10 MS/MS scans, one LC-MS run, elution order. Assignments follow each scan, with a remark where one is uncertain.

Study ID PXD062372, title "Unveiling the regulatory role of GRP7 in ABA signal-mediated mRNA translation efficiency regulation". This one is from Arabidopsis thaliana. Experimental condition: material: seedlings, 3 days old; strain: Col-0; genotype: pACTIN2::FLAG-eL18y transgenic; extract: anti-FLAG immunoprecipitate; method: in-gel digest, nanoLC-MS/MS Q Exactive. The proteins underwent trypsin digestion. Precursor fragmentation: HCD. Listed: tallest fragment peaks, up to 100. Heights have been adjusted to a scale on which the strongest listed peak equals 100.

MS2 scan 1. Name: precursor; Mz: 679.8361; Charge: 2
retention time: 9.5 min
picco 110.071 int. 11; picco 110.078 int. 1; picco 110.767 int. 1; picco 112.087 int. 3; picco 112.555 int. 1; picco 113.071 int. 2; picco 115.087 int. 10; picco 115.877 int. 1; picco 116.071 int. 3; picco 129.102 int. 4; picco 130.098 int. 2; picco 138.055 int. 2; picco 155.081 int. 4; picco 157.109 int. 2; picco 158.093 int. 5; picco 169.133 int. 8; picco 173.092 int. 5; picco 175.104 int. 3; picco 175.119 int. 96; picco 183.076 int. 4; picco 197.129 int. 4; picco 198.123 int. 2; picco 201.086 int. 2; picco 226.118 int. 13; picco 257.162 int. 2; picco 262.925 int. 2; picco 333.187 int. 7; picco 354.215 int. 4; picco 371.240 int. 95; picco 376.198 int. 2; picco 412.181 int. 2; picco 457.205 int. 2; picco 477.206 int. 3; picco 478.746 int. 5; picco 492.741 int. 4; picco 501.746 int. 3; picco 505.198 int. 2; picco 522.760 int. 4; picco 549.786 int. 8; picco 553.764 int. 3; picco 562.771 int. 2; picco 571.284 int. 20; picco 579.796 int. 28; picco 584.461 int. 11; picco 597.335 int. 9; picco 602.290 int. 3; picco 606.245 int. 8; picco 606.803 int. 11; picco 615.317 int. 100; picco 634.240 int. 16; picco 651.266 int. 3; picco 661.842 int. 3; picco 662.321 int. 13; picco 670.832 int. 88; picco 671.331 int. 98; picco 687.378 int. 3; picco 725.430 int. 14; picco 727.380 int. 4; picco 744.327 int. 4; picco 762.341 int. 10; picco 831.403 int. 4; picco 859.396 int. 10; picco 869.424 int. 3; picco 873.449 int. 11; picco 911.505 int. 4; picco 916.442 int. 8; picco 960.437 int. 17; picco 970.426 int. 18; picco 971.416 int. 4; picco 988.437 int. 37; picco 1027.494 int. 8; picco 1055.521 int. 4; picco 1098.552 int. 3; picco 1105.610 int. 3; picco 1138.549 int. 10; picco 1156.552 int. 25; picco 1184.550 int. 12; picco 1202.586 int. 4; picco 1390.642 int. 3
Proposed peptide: not identified

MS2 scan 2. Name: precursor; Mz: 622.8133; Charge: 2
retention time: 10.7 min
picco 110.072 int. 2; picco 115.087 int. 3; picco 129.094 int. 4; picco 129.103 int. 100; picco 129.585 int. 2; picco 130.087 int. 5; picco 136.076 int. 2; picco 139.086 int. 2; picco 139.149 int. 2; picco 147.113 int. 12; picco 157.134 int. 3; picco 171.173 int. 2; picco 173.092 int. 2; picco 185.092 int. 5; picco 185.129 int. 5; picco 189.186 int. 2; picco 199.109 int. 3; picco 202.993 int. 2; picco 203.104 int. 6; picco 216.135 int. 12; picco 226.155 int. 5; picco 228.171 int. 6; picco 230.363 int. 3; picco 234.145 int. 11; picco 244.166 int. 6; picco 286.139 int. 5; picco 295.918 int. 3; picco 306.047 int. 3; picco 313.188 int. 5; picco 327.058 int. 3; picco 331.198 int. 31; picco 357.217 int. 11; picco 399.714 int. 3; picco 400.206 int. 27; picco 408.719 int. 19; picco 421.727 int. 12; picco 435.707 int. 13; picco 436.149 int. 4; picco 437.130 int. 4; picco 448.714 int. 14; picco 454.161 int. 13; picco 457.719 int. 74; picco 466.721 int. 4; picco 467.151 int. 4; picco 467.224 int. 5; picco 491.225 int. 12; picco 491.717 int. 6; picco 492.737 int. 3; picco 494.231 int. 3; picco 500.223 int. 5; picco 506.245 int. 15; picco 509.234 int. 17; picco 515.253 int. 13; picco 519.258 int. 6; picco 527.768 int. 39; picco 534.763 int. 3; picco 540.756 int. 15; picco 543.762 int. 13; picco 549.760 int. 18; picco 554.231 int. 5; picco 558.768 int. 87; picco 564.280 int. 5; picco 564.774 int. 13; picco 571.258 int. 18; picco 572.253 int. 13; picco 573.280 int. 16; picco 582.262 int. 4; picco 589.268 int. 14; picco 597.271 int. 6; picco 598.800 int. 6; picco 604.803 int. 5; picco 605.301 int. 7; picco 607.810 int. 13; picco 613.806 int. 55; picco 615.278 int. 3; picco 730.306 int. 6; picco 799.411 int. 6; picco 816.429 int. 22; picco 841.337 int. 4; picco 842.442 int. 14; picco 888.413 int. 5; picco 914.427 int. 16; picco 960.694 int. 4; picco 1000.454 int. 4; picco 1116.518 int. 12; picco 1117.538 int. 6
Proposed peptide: no confident match

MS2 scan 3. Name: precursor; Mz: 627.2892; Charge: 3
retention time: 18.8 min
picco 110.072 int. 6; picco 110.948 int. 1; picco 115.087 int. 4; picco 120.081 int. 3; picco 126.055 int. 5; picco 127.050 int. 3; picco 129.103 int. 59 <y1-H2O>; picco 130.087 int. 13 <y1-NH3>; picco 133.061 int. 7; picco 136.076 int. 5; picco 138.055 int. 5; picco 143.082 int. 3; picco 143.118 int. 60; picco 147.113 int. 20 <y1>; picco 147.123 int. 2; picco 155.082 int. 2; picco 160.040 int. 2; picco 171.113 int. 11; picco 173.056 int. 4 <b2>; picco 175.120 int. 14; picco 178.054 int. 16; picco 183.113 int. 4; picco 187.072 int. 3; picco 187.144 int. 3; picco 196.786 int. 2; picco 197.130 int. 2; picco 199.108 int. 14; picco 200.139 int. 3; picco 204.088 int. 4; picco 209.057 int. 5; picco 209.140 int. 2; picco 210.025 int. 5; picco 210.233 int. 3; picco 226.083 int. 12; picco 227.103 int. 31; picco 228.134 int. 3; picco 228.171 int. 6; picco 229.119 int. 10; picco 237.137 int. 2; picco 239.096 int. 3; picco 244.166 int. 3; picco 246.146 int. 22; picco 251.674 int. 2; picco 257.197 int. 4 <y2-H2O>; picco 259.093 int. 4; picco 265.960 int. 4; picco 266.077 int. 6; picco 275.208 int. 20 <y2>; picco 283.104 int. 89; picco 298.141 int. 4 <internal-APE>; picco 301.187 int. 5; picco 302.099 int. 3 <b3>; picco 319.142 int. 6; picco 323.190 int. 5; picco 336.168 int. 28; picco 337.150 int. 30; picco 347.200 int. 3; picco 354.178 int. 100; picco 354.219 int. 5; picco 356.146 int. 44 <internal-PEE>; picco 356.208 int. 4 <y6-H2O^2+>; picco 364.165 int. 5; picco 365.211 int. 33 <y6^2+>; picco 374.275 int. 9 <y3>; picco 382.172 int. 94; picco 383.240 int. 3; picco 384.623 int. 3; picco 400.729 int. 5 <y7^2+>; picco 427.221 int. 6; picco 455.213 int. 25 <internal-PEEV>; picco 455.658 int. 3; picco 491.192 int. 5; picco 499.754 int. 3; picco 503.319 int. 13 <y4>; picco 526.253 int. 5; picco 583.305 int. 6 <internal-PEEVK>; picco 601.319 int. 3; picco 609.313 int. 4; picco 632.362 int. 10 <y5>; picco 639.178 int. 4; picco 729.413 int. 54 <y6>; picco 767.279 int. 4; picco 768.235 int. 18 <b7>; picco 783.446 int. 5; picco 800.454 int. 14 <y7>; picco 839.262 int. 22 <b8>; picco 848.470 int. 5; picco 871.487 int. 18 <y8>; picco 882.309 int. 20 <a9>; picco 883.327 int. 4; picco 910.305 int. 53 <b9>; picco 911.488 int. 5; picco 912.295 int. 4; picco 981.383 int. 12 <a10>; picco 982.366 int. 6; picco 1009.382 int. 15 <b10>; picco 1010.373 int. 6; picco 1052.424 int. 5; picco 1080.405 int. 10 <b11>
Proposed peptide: DGEEGEEAAVAAPEEVKK plus a sodium ion in place of a proton (+21.982 Da), site not determined, probable
Source protein: Small ribosomal subunit protein eS8z (RPS8A, Q93VG5) | Organism: Arabidopsis thaliana

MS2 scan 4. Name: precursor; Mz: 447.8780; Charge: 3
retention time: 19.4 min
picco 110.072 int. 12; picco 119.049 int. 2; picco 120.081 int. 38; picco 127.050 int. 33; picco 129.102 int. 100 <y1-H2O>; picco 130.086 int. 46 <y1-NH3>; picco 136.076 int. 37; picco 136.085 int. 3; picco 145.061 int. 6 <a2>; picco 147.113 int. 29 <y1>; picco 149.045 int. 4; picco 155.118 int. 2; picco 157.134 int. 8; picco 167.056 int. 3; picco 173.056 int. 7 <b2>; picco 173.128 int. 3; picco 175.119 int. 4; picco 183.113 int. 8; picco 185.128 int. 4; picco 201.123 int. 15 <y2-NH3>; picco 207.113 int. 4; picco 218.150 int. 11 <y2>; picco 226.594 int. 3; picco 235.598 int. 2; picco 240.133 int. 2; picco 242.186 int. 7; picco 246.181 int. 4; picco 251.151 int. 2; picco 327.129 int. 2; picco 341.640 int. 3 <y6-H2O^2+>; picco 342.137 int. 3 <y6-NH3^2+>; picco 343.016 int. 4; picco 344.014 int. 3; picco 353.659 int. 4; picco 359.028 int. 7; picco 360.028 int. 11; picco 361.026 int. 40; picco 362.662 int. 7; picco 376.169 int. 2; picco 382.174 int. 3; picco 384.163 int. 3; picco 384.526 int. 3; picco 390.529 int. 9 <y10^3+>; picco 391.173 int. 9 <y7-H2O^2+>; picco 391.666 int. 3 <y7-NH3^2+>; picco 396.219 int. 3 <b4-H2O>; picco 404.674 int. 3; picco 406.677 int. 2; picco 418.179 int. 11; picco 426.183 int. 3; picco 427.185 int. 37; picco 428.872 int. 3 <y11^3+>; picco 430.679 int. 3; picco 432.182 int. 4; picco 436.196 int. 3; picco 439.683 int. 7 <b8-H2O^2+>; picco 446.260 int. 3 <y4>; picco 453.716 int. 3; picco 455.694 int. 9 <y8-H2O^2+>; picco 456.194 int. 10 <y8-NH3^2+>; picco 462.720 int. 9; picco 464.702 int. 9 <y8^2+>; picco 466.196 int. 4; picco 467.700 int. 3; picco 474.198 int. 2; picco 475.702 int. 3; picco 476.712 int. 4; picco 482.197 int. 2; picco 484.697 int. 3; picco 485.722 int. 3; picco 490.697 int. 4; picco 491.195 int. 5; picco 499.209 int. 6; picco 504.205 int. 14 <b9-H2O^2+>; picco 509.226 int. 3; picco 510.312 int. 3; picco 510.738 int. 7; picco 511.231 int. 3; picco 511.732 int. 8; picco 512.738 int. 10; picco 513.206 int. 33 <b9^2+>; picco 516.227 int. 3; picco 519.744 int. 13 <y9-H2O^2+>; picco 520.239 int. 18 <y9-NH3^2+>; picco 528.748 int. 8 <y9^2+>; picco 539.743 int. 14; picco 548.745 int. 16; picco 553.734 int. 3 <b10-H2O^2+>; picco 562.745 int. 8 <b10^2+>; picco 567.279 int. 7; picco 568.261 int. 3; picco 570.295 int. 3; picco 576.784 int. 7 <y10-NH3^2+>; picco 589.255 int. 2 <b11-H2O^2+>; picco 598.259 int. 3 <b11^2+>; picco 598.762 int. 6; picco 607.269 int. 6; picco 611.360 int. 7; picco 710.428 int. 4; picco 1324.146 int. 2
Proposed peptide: GDLKEVSEEVAK, carrying a calcium ion in place of two protons (+37.947 Da) at an undetermined site, probable

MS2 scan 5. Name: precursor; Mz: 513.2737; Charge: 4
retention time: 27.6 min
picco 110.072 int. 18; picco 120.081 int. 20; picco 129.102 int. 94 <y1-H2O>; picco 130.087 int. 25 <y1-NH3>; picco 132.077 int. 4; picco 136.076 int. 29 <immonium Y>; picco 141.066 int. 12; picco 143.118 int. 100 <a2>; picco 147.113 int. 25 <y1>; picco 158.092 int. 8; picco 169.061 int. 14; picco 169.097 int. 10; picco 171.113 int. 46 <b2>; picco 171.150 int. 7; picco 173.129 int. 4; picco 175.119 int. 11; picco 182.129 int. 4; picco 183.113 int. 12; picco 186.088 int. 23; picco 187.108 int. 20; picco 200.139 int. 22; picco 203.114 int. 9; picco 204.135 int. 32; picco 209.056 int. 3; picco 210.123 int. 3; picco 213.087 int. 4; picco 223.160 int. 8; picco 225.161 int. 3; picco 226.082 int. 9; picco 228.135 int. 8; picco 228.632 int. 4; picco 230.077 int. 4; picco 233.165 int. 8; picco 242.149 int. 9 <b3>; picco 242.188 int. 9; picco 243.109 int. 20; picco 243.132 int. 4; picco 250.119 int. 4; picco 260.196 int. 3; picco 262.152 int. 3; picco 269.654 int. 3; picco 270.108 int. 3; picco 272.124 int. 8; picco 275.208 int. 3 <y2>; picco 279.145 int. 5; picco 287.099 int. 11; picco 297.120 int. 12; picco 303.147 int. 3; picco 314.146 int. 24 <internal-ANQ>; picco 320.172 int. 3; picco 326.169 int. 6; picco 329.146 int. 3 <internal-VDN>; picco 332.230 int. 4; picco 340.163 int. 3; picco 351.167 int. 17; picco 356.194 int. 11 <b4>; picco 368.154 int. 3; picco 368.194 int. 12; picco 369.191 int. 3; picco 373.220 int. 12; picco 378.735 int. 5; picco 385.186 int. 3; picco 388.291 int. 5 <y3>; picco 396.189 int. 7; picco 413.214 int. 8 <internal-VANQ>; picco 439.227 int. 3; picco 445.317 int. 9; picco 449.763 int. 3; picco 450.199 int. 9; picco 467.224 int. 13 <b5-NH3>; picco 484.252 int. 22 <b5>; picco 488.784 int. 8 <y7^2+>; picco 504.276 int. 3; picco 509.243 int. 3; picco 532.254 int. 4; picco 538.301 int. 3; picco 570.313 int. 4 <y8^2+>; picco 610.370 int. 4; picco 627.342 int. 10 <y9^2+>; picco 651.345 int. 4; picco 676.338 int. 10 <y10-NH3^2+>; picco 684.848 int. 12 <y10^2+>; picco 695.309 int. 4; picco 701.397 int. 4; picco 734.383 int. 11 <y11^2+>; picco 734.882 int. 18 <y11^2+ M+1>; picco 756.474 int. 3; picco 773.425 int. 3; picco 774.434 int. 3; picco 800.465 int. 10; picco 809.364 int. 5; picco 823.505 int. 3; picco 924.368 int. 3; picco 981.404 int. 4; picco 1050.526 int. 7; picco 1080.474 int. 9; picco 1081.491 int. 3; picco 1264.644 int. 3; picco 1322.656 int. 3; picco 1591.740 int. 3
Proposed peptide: AVANQVVDNYYRPD[Carbamidomethyl]LKK, outside chance; else AVANQVVDNYYRPDLK[Carbamidomethyl]K, outside chance
Positional isomers that this scan does not fully resolve.

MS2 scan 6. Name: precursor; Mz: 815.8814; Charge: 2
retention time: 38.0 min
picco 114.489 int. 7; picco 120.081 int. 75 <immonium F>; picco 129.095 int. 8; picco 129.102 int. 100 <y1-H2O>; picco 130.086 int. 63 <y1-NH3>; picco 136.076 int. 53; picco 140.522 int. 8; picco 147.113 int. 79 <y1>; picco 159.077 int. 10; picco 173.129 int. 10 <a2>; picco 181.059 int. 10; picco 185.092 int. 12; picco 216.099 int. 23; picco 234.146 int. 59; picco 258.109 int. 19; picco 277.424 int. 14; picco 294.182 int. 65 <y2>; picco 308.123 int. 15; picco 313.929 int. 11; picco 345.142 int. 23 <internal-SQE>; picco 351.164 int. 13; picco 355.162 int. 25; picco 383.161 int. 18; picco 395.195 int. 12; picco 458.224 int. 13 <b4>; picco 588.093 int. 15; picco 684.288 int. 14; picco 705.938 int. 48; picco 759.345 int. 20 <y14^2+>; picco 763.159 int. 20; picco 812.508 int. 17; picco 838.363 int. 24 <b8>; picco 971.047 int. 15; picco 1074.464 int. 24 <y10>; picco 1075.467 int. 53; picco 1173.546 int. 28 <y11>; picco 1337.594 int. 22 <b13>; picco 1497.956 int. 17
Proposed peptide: ISQEVSGDALGEEFK plus a sodium ion in place of a proton (+21.982 Da), site not determined, outside chance; else LSQEVSGDALGEEFK with a sodium ion in place of a proton (+21.982 Da); the site is not settled, outside chance
I/L variants: identical fragment masses.

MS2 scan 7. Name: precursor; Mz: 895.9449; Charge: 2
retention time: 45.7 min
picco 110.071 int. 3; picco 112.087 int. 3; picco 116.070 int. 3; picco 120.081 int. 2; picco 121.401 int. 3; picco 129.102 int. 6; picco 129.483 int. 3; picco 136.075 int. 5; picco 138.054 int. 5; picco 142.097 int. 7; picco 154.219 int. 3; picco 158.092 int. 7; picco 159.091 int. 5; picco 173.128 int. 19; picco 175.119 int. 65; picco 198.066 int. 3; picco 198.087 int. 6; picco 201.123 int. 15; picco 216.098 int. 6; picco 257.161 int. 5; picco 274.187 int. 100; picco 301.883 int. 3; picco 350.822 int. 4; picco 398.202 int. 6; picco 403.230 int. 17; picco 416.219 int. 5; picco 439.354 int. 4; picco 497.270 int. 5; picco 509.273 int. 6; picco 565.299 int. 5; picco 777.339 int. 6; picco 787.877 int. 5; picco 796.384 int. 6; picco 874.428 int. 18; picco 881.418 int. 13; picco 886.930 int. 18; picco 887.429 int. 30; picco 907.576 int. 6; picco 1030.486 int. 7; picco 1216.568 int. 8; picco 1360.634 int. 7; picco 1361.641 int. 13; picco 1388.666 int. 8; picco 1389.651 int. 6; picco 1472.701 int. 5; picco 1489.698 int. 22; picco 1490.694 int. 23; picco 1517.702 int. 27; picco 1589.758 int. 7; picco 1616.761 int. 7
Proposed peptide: unknown

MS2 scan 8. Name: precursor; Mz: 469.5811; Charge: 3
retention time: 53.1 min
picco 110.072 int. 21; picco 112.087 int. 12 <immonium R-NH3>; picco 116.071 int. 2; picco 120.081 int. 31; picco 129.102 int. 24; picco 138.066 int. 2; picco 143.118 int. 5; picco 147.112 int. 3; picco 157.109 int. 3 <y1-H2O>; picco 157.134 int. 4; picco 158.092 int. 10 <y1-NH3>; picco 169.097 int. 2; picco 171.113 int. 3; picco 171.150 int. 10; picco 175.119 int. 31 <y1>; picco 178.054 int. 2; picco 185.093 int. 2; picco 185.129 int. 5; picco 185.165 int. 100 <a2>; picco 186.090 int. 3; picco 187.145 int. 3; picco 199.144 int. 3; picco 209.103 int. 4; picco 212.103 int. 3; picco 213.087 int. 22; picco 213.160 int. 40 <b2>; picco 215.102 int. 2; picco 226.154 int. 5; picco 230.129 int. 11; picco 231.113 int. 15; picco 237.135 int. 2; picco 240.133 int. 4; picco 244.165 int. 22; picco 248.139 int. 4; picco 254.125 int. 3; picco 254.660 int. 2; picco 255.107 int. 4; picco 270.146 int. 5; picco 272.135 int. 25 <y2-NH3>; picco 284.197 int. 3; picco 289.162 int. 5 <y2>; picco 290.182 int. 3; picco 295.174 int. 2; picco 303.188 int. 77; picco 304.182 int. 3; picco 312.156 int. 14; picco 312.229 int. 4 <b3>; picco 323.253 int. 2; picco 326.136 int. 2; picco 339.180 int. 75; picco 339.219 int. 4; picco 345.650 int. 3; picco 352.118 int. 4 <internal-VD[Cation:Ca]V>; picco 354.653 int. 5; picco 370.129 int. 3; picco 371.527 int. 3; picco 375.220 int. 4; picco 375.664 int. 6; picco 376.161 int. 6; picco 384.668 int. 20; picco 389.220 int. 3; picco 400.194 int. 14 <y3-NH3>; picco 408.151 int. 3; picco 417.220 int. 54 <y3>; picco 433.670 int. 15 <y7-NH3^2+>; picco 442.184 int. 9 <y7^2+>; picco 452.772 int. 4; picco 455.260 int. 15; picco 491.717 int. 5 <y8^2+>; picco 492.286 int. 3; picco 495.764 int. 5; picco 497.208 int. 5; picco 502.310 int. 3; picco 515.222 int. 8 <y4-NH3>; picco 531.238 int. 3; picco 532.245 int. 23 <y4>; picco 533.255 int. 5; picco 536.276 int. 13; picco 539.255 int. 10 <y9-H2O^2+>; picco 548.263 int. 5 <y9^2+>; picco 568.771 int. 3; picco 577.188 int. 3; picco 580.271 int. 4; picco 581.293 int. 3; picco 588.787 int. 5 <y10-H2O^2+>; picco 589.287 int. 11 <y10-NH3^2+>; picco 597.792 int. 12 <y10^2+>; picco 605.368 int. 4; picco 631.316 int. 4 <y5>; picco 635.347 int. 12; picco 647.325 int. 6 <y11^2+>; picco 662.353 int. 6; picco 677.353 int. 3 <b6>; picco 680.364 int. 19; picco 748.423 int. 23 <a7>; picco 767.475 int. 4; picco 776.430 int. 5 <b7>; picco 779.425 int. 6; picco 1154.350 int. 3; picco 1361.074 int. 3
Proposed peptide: LVVIVDVVDQNR and a calcium ion in place of two protons (+37.947 Da), position not fixed by the fragments, probable

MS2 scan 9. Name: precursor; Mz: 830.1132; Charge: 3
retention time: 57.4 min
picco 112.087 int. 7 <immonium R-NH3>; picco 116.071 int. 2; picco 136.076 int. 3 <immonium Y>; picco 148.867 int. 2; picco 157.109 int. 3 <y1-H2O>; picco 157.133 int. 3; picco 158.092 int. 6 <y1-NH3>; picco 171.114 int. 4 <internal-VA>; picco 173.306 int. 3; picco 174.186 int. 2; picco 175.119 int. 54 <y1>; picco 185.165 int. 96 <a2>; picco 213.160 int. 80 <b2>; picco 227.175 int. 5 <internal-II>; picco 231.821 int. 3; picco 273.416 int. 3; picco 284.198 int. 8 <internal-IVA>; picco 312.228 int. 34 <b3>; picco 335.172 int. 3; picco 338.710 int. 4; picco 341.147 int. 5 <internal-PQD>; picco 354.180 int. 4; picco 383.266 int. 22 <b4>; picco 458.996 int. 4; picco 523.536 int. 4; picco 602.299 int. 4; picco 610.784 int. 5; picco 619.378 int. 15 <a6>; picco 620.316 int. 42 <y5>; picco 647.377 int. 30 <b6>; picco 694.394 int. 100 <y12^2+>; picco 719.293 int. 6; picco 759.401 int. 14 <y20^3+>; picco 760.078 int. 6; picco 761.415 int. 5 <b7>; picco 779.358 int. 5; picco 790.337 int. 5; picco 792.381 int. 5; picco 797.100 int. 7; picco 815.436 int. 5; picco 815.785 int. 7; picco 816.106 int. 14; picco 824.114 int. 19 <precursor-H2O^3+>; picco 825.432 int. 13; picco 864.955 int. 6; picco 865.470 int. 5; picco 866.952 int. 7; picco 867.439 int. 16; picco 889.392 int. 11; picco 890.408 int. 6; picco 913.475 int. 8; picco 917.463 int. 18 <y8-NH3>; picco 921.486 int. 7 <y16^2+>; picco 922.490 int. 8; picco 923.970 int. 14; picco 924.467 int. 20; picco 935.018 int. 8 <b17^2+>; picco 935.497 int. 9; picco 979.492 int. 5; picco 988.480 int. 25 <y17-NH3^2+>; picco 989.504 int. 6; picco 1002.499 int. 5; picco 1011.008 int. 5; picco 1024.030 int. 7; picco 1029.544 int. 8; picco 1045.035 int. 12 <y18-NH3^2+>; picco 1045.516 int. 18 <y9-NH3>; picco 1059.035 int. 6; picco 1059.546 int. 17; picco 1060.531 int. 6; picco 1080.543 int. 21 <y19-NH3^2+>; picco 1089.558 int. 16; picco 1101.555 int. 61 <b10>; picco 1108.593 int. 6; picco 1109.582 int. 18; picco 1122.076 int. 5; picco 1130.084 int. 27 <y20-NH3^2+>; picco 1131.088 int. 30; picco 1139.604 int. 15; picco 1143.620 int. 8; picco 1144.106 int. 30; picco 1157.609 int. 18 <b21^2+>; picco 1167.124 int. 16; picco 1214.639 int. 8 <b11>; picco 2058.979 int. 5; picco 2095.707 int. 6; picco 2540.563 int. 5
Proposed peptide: VIVAIENPQDIIVQSARPYGQR with a sodium ion in place of a proton (+21.982 Da); the site is not settled, uncertain

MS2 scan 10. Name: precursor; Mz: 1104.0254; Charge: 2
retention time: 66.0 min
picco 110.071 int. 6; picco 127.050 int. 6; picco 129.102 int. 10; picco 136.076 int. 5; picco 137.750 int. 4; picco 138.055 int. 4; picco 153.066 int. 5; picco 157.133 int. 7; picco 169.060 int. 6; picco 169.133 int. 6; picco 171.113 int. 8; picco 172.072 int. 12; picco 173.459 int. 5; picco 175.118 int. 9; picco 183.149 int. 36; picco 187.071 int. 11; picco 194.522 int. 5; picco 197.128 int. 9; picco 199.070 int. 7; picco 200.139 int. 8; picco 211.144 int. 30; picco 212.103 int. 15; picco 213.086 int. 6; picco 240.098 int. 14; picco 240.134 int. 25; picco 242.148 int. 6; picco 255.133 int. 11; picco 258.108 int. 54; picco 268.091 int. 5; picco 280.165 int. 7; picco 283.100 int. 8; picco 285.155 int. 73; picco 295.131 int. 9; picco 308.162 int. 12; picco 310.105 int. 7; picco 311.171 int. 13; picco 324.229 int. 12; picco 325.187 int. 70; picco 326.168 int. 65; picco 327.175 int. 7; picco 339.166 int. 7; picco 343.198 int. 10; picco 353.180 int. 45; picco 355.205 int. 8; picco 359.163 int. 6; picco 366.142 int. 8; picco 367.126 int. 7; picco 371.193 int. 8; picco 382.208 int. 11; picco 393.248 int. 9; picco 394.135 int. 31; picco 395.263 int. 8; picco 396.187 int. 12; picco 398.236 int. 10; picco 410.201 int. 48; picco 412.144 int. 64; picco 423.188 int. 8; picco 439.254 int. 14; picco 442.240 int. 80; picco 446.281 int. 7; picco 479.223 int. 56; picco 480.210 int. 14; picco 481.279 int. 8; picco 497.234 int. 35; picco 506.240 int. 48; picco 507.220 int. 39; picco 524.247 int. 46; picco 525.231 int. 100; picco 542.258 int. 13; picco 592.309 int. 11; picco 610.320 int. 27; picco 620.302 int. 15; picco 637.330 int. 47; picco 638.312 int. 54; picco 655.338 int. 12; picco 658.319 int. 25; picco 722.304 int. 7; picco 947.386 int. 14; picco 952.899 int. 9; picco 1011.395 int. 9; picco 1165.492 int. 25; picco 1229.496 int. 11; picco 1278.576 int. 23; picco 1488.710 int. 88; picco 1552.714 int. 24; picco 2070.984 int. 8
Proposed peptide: none found